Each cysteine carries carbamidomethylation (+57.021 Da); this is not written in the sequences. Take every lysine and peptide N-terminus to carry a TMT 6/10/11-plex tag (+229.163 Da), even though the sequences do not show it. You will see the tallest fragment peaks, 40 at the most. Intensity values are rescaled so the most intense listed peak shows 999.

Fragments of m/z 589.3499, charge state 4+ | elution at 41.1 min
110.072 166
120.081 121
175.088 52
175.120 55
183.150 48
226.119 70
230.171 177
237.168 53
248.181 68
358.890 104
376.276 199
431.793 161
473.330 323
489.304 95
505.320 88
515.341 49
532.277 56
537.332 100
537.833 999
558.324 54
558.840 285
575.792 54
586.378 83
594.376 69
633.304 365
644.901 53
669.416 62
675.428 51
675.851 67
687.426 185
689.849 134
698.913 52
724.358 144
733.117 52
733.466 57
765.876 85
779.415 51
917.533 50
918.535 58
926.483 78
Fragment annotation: y1 at 376.276 | y2 at 473.330 | y2++ at 237.168 | y4 at 675.428 | y8++ at 558.324 | b3 at 515.341 | b4 at 586.378 | b5 at 687.426 | b5-H2O at 669.416 | intact tag at 230.171
Peptide matches: {"TIAATPIQTLPQSQTTPK": "highly likely, 90%"}
Molecular formula: C99[13C]8H182N24[15N]2O32
Calculated mass: 2353.3623 Da
Error: +3.5 ppm
Bonds covered: 7 of 17
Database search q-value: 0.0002
Source protein: POU domain, class 2, transcription factor 1 (Pou2f1, P31503)
Protein positions: 142-159
Protein's organism: Rattus norvegicus
Residues whose order the peaks leave open: T1-A3, P6-L10, P11-Q14

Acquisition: The biological material was derived from Rattus norvegicus. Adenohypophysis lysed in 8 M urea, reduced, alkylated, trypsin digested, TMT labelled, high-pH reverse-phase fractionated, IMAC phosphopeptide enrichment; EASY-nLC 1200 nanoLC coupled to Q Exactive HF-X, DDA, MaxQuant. The sample: material: adenohypophysis; multiplexed conditions: negative control and GnRH (gonadorelin) treated. Digestion was done with trypsin. Fragmentation = HCD.